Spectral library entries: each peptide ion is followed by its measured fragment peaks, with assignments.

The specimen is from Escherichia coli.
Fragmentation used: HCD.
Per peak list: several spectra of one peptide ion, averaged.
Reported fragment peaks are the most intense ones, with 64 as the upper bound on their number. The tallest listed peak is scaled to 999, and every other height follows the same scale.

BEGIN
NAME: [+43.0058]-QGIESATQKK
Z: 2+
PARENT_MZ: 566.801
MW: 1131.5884
m/z	Abund	assignment
101.0714	163	immonium Q
102.0554	51	immonium E
110.0715	184
129.0659	116
129.1026	318	y1-H2O
130.0861	145	y1-NH3
138.0551	166
144.0768	347	a1
147.1127	301	y1
149.0447	55
155.0449	45
167.0555	82
172.0718	692	b1
175.1189	178
186.0868	63
212.0660	190	b2-NH3
219.0796	51
229.0931	659	b2
230.1139	54	internal-TQ
240.1335	116
254.1503	50
275.2080	200	y2
297.1557	841
299.1711	55
314.1813	188	a3
325.1501	258	b3-NH3
342.1772	133	b3
353.1464	35
370.2104	54
385.2535	45	y3-H2O
387.2116	123	y7-H2O++
403.2656	46	y3
461.9516	272
479.9624	89
480.9591	48
481.2723	52	y9++
502.2749	138
504.3122	181	y4
536.2920	438
536.7873	672
545.2963	140
549.2848	37
558.2883	334	precursor-NH3++
575.3511	217	y5
662.3839	636	y6
773.4165	269	y7-H2O
791.4255	999	y7
904.5038	112	y8
961.5320	778	y9
END
Certainty: 99%

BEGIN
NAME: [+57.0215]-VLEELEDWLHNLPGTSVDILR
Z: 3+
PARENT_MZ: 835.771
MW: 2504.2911
m/z	Abund	assignment
175.1205	106	y1
197.1668	77
201.0882	30
215.1402	36	internal-LE-CO
225.1623	53
242.1883	999	a2
243.1357	61	internal-LE
251.1521	27	internal-LH
252.1100	63	internal-HN
259.0957	49	internal-EE
270.1834	255	b2
288.2042	27	y2
347.1869	28
354.1669	27	internal-LEE-H2O
358.1630	34	internal-LED
365.1964	56	internal-LHN
371.2419	48
372.1801	65	internal-LEE
399.2270	129	b3
401.2902	190	y3
516.3195	34	y4
528.2697	128	b4
544.2404	25	internal-LEDW
598.2411	37
616.2485	25
641.3516	24	b5
661.3691	37	y12++
673.2836	33
702.4213	57	y6
779.3912	23
785.4288	31
795.3537	35
802.3189	24
803.4731	30	y7
810.9537	25	y14++
860.4873	100	y8
884.4865	31
885.4319	27	b7
908.4256	65
915.4179	34
939.5277	27	y9-H2O
940.5146	30	y9-NH3
957.5441	868	y9
989.5304	26	y17++
1021.5114	35
1037.4740	32
1052.4779	39
1054.0565	26	y18++
1070.6313	143	y10
1109.5670	24	b19++
1110.0665	39	y19-NH3++
1118.5856	92	y19++
1150.5554	35
1166.5197	76
1175.6010	28
1184.6730	209	y11
1186.6627	30
1251.5997	34
1279.6055	96
1281.5969	23
1321.7330	204	y12
1392.6768	23
1434.8190	58	y13
1435.7810	42
END
Certainty: 99%

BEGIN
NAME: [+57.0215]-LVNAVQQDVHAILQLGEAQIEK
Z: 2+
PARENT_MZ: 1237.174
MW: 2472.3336
m/z	Abund	assignment
186.0888	67	internal-NA
197.1662	54
200.1041	82	internal-AQ
242.1882	668	a2
257.1632	50
258.1465	130	y2-H2O
270.1833	436	b2
276.1577	167	y2
285.1577	149	internal-VNA
371.1935	52	internal-QIE
384.2269	579	b3
389.2405	266	y3
455.2651	999	b4
500.2737	64	y4-NH3
509.3098	56
517.3024	172	y4
526.3382	109	a5
537.3052	61	b5-NH3
554.3357	410	b5
588.3404	350	y5
656.3016	97
682.3929	138	b6
717.3787	71	y6
774.4046	474	y7
810.4548	60	b7
887.4886	355	y8
891.4561	56
905.4779	51
925.4705	184	b8
998.5161	114	y9-NH3
1015.5508	220	y9
1016.5405	110	y9 iso1
1024.5396	71	b9
1076.5538	57
1094.0883	57	y20-NH3++
1102.5868	94	y20++
1103.5763	50
1128.6356	376	y10
1161.6152	232	b10
1228.6727	61	precursor-NH3++
1232.6536	273	b11
1241.7114	198	y11
1312.7654	280	y12
1317.7106	66
1345.7363	354	b12
1449.8170	320	y13
1458.8197	245	b13
1548.8894	204	y14
1586.8887	170	b14
1663.9120	194	y15
1699.9384	97	b15
1756.9374	50
1774.9496	77	y16-NH3
1791.9756	140	y16
1792.9564	74	y16 iso1
1885.9939	104	b17
1903.0322	151	y17-NH3
1903.9962	119
1920.0496	170	y17
1921.0125	137
1958.0377	67
2019.0808	77	y18
2085.1060	51	b19
2204.1575	62	y20
END
Certainty: 99%